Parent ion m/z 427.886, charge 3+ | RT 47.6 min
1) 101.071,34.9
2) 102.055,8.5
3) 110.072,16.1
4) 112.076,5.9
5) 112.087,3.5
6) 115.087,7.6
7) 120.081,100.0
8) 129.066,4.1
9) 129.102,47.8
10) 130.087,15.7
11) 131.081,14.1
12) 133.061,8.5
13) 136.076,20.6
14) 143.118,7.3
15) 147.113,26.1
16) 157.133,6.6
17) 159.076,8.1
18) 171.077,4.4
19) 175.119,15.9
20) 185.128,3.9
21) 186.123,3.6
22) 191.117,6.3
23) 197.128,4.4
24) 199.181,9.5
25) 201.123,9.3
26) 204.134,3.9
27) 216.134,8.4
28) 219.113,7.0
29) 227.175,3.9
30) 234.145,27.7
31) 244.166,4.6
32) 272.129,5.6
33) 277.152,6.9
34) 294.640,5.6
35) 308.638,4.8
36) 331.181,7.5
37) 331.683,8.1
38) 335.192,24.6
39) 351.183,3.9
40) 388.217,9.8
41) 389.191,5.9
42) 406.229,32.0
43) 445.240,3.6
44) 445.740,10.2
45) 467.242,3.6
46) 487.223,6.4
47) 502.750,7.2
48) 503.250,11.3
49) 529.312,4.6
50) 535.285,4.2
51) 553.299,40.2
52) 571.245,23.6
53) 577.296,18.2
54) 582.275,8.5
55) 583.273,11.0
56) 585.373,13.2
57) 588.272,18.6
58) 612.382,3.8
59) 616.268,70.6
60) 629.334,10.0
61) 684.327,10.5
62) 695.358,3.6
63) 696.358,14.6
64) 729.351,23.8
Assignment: [Carbamidomethyl]-ASRDEIFATSK (80%); or ASRD[Carbamidomethyl]EIFATSK (5%); or another sequence or form (15%)
Protein match: Myosin-11 (Myh11, O08638) | Protein positions: 1666-1676
Annotation for the leading candidate: y(1) at 147.113; y(2) at 234.145; y(3) at 335.192; y(4) at 406.229; y(5) at 553.299; y(5)^2 at 277.152; y(10)^2 at 577.296; b(1) at 129.066; b(4) at 487.223; b(5) at 616.268; b(5)^2 at 308.638; b(6) at 729.351; y(1)-H2O at 129.102; y(1)-NH3 at 130.087; y(2)-H2O at 216.134; y(4)-H2O at 388.217; y(5)-H2O at 535.285; a(1) at 101.071; a(5) at 588.272; internal FA-CO at 191.117; internal FA at 219.113; Imm-E at 102.055; Imm-R-NH3 at 112.087; Imm-F at 120.081

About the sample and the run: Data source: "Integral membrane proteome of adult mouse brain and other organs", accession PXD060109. Sample: Mus musculus. Conditions of this sample: genotype: wild type; material: bladder; extract: integral membrane fraction (carbonate-extracted); time: adult. The protein sample was treated with trypsin for digestion.